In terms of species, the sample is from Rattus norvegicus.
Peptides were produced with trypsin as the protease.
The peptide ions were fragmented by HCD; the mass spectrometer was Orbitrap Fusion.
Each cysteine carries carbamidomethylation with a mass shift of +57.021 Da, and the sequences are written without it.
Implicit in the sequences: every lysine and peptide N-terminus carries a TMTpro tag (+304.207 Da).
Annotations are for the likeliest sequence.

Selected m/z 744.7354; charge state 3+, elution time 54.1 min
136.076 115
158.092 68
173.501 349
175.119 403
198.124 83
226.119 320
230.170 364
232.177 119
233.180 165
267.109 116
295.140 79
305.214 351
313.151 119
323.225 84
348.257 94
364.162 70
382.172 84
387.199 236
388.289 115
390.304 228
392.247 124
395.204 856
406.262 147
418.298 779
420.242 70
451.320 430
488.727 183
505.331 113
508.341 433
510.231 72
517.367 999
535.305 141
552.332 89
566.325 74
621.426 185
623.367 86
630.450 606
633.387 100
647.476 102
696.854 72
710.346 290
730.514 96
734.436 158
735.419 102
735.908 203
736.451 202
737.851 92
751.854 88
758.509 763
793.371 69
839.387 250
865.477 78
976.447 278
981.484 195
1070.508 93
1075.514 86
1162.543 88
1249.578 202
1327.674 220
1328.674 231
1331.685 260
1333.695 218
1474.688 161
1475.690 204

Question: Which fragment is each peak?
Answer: 175.119 [y1 +R] | 395.204 [y3 +GY] | 510.231 [y4 +D] | 710.346 [y6 +TV] | 839.387 [y7 +E] | 976.447 [y8 +H] | 488.727 [y8^2+] | 1075.514 [y9 +V] | 1162.543 [y10 +S] | 1249.578 [y11 +S] | 1474.688 [y13 +PQ] | 737.851 [y13^2+] | 418.298 [b1 +L] | 517.367 [b2 +V] | 630.450 [b3 +L] | 758.509 [b4 +Q] | 158.092 [y1-NH3] | 793.371 [y14-NH3^2+] | 390.304 [a1] | 730.514 [a4] | 198.124 [int QP-CO] | 226.119 [int QP] | 267.109 [int HE] | 295.140 [int PQS-H2O] | 313.151 [int PQS] | 136.076 [imm. Y] | 305.214 [cleaved tag] | 1475.690 [y13 iso1]

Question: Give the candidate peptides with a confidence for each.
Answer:
#1 LVLQPQSSVHETVDGYR	high, 99%

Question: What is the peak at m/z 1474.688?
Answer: The ion y13 gives the peak at m/z 1474.688; it corresponds to the last 13 residues (PQSSVHETVDGYR), charge 1+.

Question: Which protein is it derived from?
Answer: Exocyst complex component 6 (Exoc6, O54923), residues 316 to 332.

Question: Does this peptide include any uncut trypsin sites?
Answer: Zero missed sites.